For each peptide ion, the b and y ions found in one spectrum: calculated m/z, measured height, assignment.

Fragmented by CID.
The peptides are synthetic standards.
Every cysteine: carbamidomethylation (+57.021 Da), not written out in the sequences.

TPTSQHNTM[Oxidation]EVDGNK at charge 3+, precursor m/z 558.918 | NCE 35
m/z = 199.108 | i = 14 | ion = b2 / m/z = 217.106 | i = 1 | ion = y4^2+ / m/z = 261.156 | i = 1 | ion = y2 / m/z = 266.640 | i = 1 | ion = y5^2+ / m/z = 300.155 | i = 2 | ion = b3 /
m/z = 318.177 | i = 21 | ion = y3 / m/z = 326.656 | i = 4 | ion = b6^2+ / m/z = 383.678 | i = 7 | ion = b7^2+ / m/z = 387.187 | i = 2 | ion = b4 / m/z = 433.204 | i = 13 | ion = y4 /
m/z = 434.201 | i = 12 | ion = b8^2+ / m/z = 455.203 | i = 6 | ion = y8^2+ / m/z = 507.719 | i = 6 | ion = b9^2+ / m/z = 512.224 | i = 5 | ion = y9^2+ / m/z = 515.246 | i = 5 | ion = b5 /
m/z = 532.273 | i = 28 | ion = y5 / m/z = 572.240 | i = 16 | ion = b10^2+ / m/z = 580.754 | i = 13 | ion = y10^2+ / m/z = 621.775 | i = 7 | ion = b11^2+ / m/z = 644.783 | i = 4 | ion = y11^2+ /
m/z = 652.305 | i = 4 | ion = b6 / m/z = 661.315 | i = 14 | ion = y6 / m/z = 679.288 | i = 33 | ion = b12^2+ / m/z = 688.299 | i = 29 | ion = y12^2+ / m/z = 707.799 | i = 5 | ion = b13^2+ /
m/z = 738.823 | i = 100 | ion = y13^2+ / m/z = 766.348 | i = 4 | ion = b7 / m/z = 787.349 | i = 13 | ion = y14^2+ / m/z = 808.351 | i = 10 | ion = y7 / m/z = 867.396 | i = 2 | ion = b8 /
m/z = 909.398 | i = 7 | ion = y8 / m/z = 1014.431 | i = 1 | ion = b9 / m/z = 1023.441 | i = 2 | ion = y9 / m/z = 1160.500 | i = 1 | ion = y10 / m/z = 1288.559 | i = 1 | ion = y11

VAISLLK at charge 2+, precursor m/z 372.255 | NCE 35
m/z = 147.113 | i = 3 | ion = y1 / m/z = 171.113 | i = 30 | ion = b2 / m/z = 260.197 | i = 3 | ion = y2 / m/z = 284.197 | i = 3 | ion = b3 / m/z = 287.202 | i = 3 | ion = y5^2+ /
m/z = 322.721 | i = 1 | ion = y6^2+ / m/z = 460.313 | i = 19 | ion = y4 / m/z = 484.313 | i = 3 | ion = b5 / m/z = 573.397 | i = 100 | ion = y5 / m/z = 597.397 | i = 3 | ion = b6 /
m/z = 644.434 | i = 23 | ion = y6

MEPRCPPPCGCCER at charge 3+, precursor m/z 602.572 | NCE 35
m/z = 175.119 | i = 1 | ion = y1 / m/z = 257.626 | i = 1 | ion = b4^2+ / m/z = 261.090 | i = 8 | ion = b2 / m/z = 312.615 | i = 1 | ion = y4^2+ / m/z = 337.641 | i = 1 | ion = b5^2+ /
m/z = 341.126 | i = 2 | ion = y5^2+ / m/z = 358.143 | i = 1 | ion = b3 / m/z = 386.167 | i = 4 | ion = b6^2+ / m/z = 421.141 | i = 1 | ion = y6^2+ / m/z = 434.694 | i = 10 | ion = b7^2+ /
m/z = 464.192 | i = 2 | ion = y3 / m/z = 469.668 | i = 2 | ion = y7^2+ / m/z = 483.220 | i = 2 | ion = b8^2+ / m/z = 514.244 | i = 1 | ion = b4 / m/z = 518.194 | i = 4 | ion = y8^2+ /
m/z = 563.236 | i = 6 | ion = b9^2+ / m/z = 566.720 | i = 12 | ion = y9^2+ / m/z = 591.746 | i = 2 | ion = b10^2+ / m/z = 624.223 | i = 1 | ion = y4 / m/z = 646.736 | i = 2 | ion = y10^2+ /
m/z = 671.762 | i = 1 | ion = b11^2+ / m/z = 674.275 | i = 5 | ion = b5 / m/z = 681.244 | i = 9 | ion = y5 / m/z = 724.786 | i = 2 | ion = y11^2+ / m/z = 751.777 | i = 1 | ion = b12^2+ /
m/z = 771.328 | i = 1 | ion = b6 / m/z = 773.312 | i = 100 | ion = y12^2+ / m/z = 816.298 | i = 1 | ion = b13^2+ / m/z = 837.834 | i = 5 | ion = y13^2+ / m/z = 841.275 | i = 5 | ion = y6 /
m/z = 868.380 | i = 1 | ion = b7 / m/z = 938.328 | i = 8 | ion = y7 / m/z = 965.433 | i = 1 | ion = b8 / m/z = 1035.380 | i = 2 | ion = y8 / m/z = 1125.464 | i = 1 | ion = b9 /
m/z = 1132.433 | i = 1 | ion = y9 / m/z = 1182.485 | i = 1 | ion = b10 / m/z = 1292.464 | i = 1 | ion = y10

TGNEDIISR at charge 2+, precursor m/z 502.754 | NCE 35
m/z = 159.076 | i = 8 | ion = b2 / m/z = 175.119 | i = 8 | ion = y1 / m/z = 262.151 | i = 78 | ion = y2 / m/z = 273.119 | i = 11 | ion = b3 / m/z = 302.177 | i = 2 | ion = y5^2+ /
m/z = 375.235 | i = 95 | ion = y3 / m/z = 402.162 | i = 34 | ion = b4 / m/z = 423.719 | i = 51 | ion = y7^2+ / m/z = 452.230 | i = 6 | ion = y8^2+ / m/z = 488.319 | i = 46 | ion = y4 /
m/z = 517.189 | i = 19 | ion = b5 / m/z = 603.346 | i = 100 | ion = y5 / m/z = 630.273 | i = 23 | ion = b6 / m/z = 732.389 | i = 50 | ion = y6 / m/z = 743.357 | i = 24 | ion = b7 /
m/z = 830.389 | i = 5 | ion = b8 / m/z = 846.432 | i = 37 | ion = y7 / m/z = 903.453 | i = 10 | ion = y8

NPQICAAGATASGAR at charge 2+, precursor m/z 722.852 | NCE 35
m/z = 212.103 | i = 1 | ion = b2 / m/z = 246.156 | i = 1 | ion = y2 / m/z = 303.178 | i = 5 | ion = y3 / m/z = 317.169 | i = 1 | ion = y7^2+ / m/z = 340.162 | i = 19 | ion = b3 /
m/z = 381.199 | i = 1 | ion = y9^2+ / m/z = 390.210 | i = 9 | ion = y4 / m/z = 453.246 | i = 17 | ion = b4 / m/z = 461.247 | i = 9 | ion = y5 / m/z = 496.733 | i = 2 | ion = y11^2+ /
m/z = 553.275 | i = 2 | ion = y12^2+ / m/z = 562.294 | i = 22 | ion = y6 / m/z = 613.276 | i = 7 | ion = b5 / m/z = 617.304 | i = 16 | ion = y13^2+ / m/z = 633.331 | i = 11 | ion = y7 /
m/z = 665.830 | i = 64 | ion = y14^2+ / m/z = 684.313 | i = 10 | ion = b6 / m/z = 690.353 | i = 61 | ion = y8 / m/z = 755.350 | i = 19 | ion = b7 / m/z = 761.390 | i = 31 | ion = y9 /
m/z = 812.372 | i = 4 | ion = b8 / m/z = 832.427 | i = 24 | ion = y10 / m/z = 883.409 | i = 11 | ion = b9 / m/z = 984.457 | i = 4 | ion = b10 / m/z = 992.458 | i = 100 | ion = y11 /
m/z = 1055.494 | i = 3 | ion = b11 / m/z = 1105.542 | i = 36 | ion = y12 / m/z = 1142.526 | i = 3 | ion = b12 / m/z = 1199.547 | i = 1 | ion = b13 / m/z = 1233.600 | i = 5 | ion = y13 /
m/z = 1270.584 | i = 2 | ion = b14 / m/z = 1330.653 | i = 1 | ion = y14

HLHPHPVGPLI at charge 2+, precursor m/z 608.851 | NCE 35
m/z = 245.186 | i = 4 | ion = y2 / m/z = 251.150 | i = 59 | ion = b2 / m/z = 311.664 | i = 2 | ion = b5^2+ / m/z = 342.239 | i = 16 | ion = y3 / m/z = 360.190 | i = 1 | ion = b6^2+ /
m/z = 388.209 | i = 18 | ion = b3 / m/z = 399.260 | i = 21 | ion = y4 / m/z = 409.725 | i = 7 | ion = b7^2+ / m/z = 415.250 | i = 1 | ion = y8^2+ / m/z = 438.235 | i = 8 | ion = b8^2+ /
m/z = 483.780 | i = 10 | ion = y9^2+ / m/z = 485.262 | i = 12 | ion = b4 / m/z = 486.762 | i = 11 | ion = b9^2+ / m/z = 498.329 | i = 6 | ion = y5 / m/z = 540.322 | i = 21 | ion = y10^2+ /
m/z = 543.304 | i = 90 | ion = b10^2+ / m/z = 595.381 | i = 81 | ion = y6 / m/z = 622.321 | i = 50 | ion = b5 / m/z = 719.374 | i = 3 | ion = b6 / m/z = 732.440 | i = 27 | ion = y7 /
m/z = 818.442 | i = 65 | ion = b7 / m/z = 829.493 | i = 97 | ion = y8 / m/z = 875.464 | i = 26 | ion = b8 / m/z = 966.552 | i = 100 | ion = y9 / m/z = 972.516 | i = 1 | ion = b9 /
m/z = 1079.636 | i = 7 | ion = y10 / m/z = 1085.600 | i = 2 | ion = b10

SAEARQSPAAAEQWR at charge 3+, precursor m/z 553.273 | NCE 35
m/z = 159.076 | i = 2 | ion = b2 / m/z = 175.119 | i = 4 | ion = y1 / m/z = 181.103 | i = 1 | ion = y2^2+ / m/z = 245.132 | i = 2 | ion = y3^2+ / m/z = 258.132 | i = 1 | ion = b5^2+ /
m/z = 288.119 | i = 3 | ion = b3 / m/z = 309.653 | i = 3 | ion = y4^2+ / m/z = 322.162 | i = 1 | ion = b6^2+ / m/z = 345.172 | i = 7 | ion = y5^2+ / m/z = 359.156 | i = 2 | ion = b4 /
m/z = 361.198 | i = 22 | ion = y2 / m/z = 365.678 | i = 12 | ion = b7^2+ / m/z = 380.690 | i = 21 | ion = y6^2+ / m/z = 414.204 | i = 12 | ion = b8^2+ / m/z = 416.209 | i = 2 | ion = y7^2+ /
m/z = 449.723 | i = 51 | ion = b9^2+ / m/z = 464.735 | i = 63 | ion = y8^2+ / m/z = 485.241 | i = 100 | ion = b10^2+ / m/z = 489.257 | i = 35 | ion = y3 / m/z = 508.251 | i = 7 | ion = y9^2+ /
m/z = 515.257 | i = 4 | ion = b5 / m/z = 520.760 | i = 97 | ion = b11^2+ / m/z = 572.281 | i = 3 | ion = y10^2+ / m/z = 585.281 | i = 41 | ion = b12^2+ / m/z = 618.299 | i = 61 | ion = y4 /
m/z = 643.316 | i = 5 | ion = b6 / m/z = 649.310 | i = 35 | ion = b13^2+ / m/z = 650.331 | i = 6 | ion = y11^2+ / m/z = 685.850 | i = 23 | ion = y12^2+ / m/z = 689.337 | i = 68 | ion = y5 /
m/z = 730.348 | i = 31 | ion = b7 / m/z = 742.350 | i = 23 | ion = b14^2+ / m/z = 750.371 | i = 74 | ion = y13^2+ / m/z = 760.374 | i = 39 | ion = y6 / m/z = 785.890 | i = 1 | ion = y14^2+ /
m/z = 831.411 | i = 11 | ion = y7 / m/z = 898.438 | i = 12 | ion = b9 / m/z = 928.464 | i = 14 | ion = y8 / m/z = 969.475 | i = 6 | ion = b10 / m/z = 1015.496 | i = 1 | ion = y9 /
m/z = 1040.512 | i = 4 | ion = b11 / m/z = 1169.555 | i = 1 | ion = b12 / m/z = 1297.613 | i = 1 | ion = b13

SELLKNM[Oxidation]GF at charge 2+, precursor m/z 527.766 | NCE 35
m/z = 166.086 | i = 5 | ion = y1 / m/z = 217.082 | i = 55 | ion = b2 / m/z = 223.108 | i = 7 | ion = y2 / m/z = 286.176 | i = 1 | ion = b5^2+ / m/z = 330.166 | i = 60 | ion = b3 /
m/z = 363.186 | i = 1 | ion = y6^2+ / m/z = 370.143 | i = 3 | ion = y3 / m/z = 416.715 | i = 4 | ion = b7^2+ / m/z = 419.728 | i = 63 | ion = y7^2+ / m/z = 443.250 | i = 38 | ion = b4 /
m/z = 445.226 | i = 9 | ion = b8^2+ / m/z = 484.186 | i = 16 | ion = y4 / m/z = 484.250 | i = 16 | ion = y8^2+ / m/z = 571.345 | i = 4 | ion = b5 / m/z = 612.281 | i = 100 | ion = y5 /
m/z = 685.388 | i = 4 | ion = b6 / m/z = 725.365 | i = 78 | ion = y6 / m/z = 832.423 | i = 13 | ion = b7 / m/z = 838.449 | i = 74 | ion = y7 / m/z = 889.445 | i = 10 | ion = b8 /
m/z = 967.492 | i = 1 | ion = y8

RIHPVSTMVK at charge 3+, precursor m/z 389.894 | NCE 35
m/z = 147.113 | i = 8 | ion = y1 / m/z = 189.114 | i = 1 | ion = y3^2+ / m/z = 204.129 | i = 4 | ion = b3^2+ / m/z = 239.638 | i = 1 | ion = y4^2+ / m/z = 246.181 | i = 2 | ion = y2 /
m/z = 252.656 | i = 5 | ion = b4^2+ / m/z = 270.192 | i = 4 | ion = b2 / m/z = 302.190 | i = 11 | ion = b5^2+ / m/z = 332.689 | i = 5 | ion = y6^2+ / m/z = 377.222 | i = 3 | ion = y3 /
m/z = 381.215 | i = 100 | ion = y7^2+ / m/z = 396.230 | i = 7 | ion = b7^2+ / m/z = 407.251 | i = 57 | ion = b3 / m/z = 449.744 | i = 5 | ion = y8^2+ / m/z = 461.750 | i = 10 | ion = b8^2+ /
m/z = 478.269 | i = 3 | ion = y4 / m/z = 504.304 | i = 2 | ion = b4 / m/z = 506.286 | i = 2 | ion = y9^2+ / m/z = 511.284 | i = 10 | ion = b9^2+ / m/z = 565.301 | i = 33 | ion = y5 /
m/z = 603.373 | i = 1 | ion = b5 / m/z = 664.370 | i = 6 | ion = y6 / m/z = 690.405 | i = 1 | ion = b6 / m/z = 761.423 | i = 3 | ion = y7 / m/z = 791.452 | i = 2 | ion = b7 /
m/z = 922.493 | i = 3 | ion = b8 / m/z = 1021.561 | i = 1 | ion = b9

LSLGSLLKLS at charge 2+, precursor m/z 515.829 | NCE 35
m/z = 201.123 | i = 18 | ion = b2 / m/z = 219.134 | i = 31 | ion = y2 / m/z = 314.207 | i = 2 | ion = b3 / m/z = 347.229 | i = 33 | ion = y3 / m/z = 371.229 | i = 9 | ion = b4 /
m/z = 406.766 | i = 46 | ion = b8^2+ / m/z = 415.771 | i = 29 | ion = y8^2+ / m/z = 458.261 | i = 6 | ion = b5 / m/z = 459.287 | i = 4 | ion = y9^2+ / m/z = 460.313 | i = 31 | ion = y4 /
m/z = 463.308 | i = 65 | ion = b9^2+ / m/z = 571.345 | i = 14 | ion = b6 / m/z = 573.397 | i = 18 | ion = y5 / m/z = 660.429 | i = 20 | ion = y6 / m/z = 684.429 | i = 28 | ion = b7 /
m/z = 717.451 | i = 52 | ion = y7 / m/z = 812.524 | i = 100 | ion = b8 / m/z = 830.535 | i = 35 | ion = y8 / m/z = 917.567 | i = 6 | ion = y9 / m/z = 925.608 | i = 41 | ion = b9

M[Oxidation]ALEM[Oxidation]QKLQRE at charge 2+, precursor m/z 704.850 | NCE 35
m/z = 219.080 | i = 11 | ion = b2 / m/z = 304.162 | i = 31 | ion = y2 / m/z = 332.164 | i = 25 | ion = b3 / m/z = 401.233 | i = 1 | ion = y6^2+ / m/z = 432.220 | i = 53 | ion = y3 /
m/z = 461.206 | i = 15 | ion = b4 / m/z = 474.750 | i = 12 | ion = y7^2+ / m/z = 489.243 | i = 2 | ion = b8^2+ / m/z = 539.271 | i = 12 | ion = y8^2+ / m/z = 545.304 | i = 100 | ion = y4 /
m/z = 595.814 | i = 62 | ion = y9^2+ / m/z = 608.242 | i = 31 | ion = b5 / m/z = 631.323 | i = 100 | ion = b10^2+ / m/z = 631.332 | i = 100 | ion = y10^2+ / m/z = 736.300 | i = 10 | ion = b6 /
m/z = 801.458 | i = 37 | ion = y6 / m/z = 864.395 | i = 15 | ion = b7 / m/z = 948.493 | i = 49 | ion = y7 / m/z = 977.479 | i = 23 | ion = b8 / m/z = 1077.536 | i = 45 | ion = y8 /
m/z = 1105.538 | i = 17 | ion = b9 / m/z = 1190.620 | i = 14 | ion = y9 / m/z = 1261.639 | i = 2 | ion = b10 / m/z = 1261.657 | i = 2 | ion = y10